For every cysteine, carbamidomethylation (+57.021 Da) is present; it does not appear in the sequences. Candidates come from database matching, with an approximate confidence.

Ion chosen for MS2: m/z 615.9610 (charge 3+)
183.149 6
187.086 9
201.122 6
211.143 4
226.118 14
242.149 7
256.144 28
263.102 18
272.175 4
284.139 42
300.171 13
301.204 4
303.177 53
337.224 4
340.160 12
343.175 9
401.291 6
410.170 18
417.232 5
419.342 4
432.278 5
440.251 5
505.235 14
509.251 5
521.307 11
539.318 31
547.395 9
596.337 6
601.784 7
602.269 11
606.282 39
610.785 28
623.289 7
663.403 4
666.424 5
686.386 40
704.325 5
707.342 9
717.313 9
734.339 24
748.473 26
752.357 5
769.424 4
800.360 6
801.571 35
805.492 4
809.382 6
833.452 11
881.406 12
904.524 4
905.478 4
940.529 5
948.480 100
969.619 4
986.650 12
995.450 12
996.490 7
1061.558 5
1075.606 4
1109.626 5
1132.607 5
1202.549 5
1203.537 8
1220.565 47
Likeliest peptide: [Carbamyl]-LWPWPQNFQTSDQR (firm, 99%)
Chemical formula: C84H116N24O24
Share of listed intensity explained: 34%
Source protein: Beta-hexosaminidase subunit alpha (HEXA, P06865)
Protein positions: 23-36
Organism: Homo sapiens
Explained peaks:
303.177 y2
340.160 int. PQN
343.175 b2
505.235 y4
509.251 int. PWPQ
601.784 y10-H2O++
602.269 y10-NH3++
606.282 y5
610.785 y10++
623.289 int. PWPQN
717.313 y6-NH3
734.339 y6
881.406 y7
995.450 y8
1202.549 y10-H2O
1203.537 y10-NH3
1220.565 y10

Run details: Sample source (organism): Homo sapiens. The sample: strain: BT-474; material: cultured breast cancer cells; extract: full proteome, hydrophilic strong anion exchange fractionation; fraction: 14. Precursor fragmentation: HCD.